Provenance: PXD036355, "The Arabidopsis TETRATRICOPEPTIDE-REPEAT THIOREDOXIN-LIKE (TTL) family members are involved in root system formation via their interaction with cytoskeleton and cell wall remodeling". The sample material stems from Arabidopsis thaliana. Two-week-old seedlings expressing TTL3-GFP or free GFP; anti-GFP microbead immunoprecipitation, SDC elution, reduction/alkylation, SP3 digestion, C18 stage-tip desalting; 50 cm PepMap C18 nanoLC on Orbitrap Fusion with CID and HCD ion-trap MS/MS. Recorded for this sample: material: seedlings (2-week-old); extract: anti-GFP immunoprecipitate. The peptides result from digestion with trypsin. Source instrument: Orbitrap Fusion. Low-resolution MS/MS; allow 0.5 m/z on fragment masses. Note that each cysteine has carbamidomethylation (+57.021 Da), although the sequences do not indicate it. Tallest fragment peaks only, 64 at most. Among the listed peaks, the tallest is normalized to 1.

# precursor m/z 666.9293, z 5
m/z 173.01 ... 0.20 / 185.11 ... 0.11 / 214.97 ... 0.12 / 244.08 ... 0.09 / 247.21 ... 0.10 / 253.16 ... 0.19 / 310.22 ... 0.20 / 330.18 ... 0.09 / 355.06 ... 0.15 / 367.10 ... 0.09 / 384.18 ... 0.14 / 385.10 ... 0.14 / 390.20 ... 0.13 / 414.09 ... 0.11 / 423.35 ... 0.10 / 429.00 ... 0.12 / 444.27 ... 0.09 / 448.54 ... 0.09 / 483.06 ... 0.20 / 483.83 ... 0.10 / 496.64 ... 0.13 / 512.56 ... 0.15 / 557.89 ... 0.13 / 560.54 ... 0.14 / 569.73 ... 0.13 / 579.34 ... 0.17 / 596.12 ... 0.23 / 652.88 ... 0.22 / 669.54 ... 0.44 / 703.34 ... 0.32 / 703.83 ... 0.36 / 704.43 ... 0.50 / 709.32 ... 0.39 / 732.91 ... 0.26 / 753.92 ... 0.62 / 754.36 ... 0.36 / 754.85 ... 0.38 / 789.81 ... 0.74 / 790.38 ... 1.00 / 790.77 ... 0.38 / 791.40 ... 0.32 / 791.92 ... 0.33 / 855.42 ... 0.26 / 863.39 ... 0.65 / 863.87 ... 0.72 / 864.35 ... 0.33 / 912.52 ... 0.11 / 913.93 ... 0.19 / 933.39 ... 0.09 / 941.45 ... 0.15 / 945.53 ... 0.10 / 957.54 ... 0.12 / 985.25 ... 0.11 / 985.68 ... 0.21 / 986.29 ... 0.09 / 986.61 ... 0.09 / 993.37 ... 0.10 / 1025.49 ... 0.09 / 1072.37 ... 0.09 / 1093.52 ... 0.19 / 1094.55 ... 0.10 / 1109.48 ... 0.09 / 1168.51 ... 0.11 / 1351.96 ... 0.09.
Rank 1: DPN[Deamidated]EKRDHMVLLEFVTAAGITHGMDELYK [more likely than not]; or DPNEKR[Deamidated]DHMVLLEFVTAAGITHGMDELYK [less likely]
Peak assignments under the best match:
ion	m/z
y2	310.22
y3	423.35
y7	855.42
y9	1093.52
y14^2+	753.92
y17^2+	941.45
b8	993.37
b13^2+	789.81
b14^2+	863.87
b19^3+	709.32
b18-H2O^2+	1025.49
a2	185.11
y19^3+ or y13^2+	703.83
y9 isotope	1094.55